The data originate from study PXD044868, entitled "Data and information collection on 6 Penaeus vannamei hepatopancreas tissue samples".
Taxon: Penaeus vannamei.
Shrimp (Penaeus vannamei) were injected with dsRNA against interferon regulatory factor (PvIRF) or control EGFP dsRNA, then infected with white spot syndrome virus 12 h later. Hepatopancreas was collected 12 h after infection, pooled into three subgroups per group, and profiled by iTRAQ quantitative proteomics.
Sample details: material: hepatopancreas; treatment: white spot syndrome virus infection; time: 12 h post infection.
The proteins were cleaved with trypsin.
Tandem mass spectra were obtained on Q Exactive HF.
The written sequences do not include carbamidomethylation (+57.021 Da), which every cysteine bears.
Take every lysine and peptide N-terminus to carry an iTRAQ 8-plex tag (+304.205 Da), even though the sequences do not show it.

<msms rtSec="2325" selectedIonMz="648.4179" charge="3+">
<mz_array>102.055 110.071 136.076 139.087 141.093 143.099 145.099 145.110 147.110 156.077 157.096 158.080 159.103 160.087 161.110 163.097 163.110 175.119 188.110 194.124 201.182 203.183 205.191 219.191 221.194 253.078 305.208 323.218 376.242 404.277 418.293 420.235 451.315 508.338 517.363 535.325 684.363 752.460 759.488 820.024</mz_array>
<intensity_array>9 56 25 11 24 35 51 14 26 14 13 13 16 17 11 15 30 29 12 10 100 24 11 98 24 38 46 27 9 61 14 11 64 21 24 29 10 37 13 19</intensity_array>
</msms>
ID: VIIEKPFGK
Probability correct: 0.99
Modifications: only the fixed ones
Molecular formula: C71[13C]21H155N20[15N]3O21
Calculated mass: 1942.2383 Da
Intensity explained: 21%
Bonds covered: 6 of 8
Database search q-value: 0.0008
Fragment matches:
451.32  y1
508.34  y2
752.46  y4
404.28  b1
517.36  b2
759.49  b4
102.06  immonium E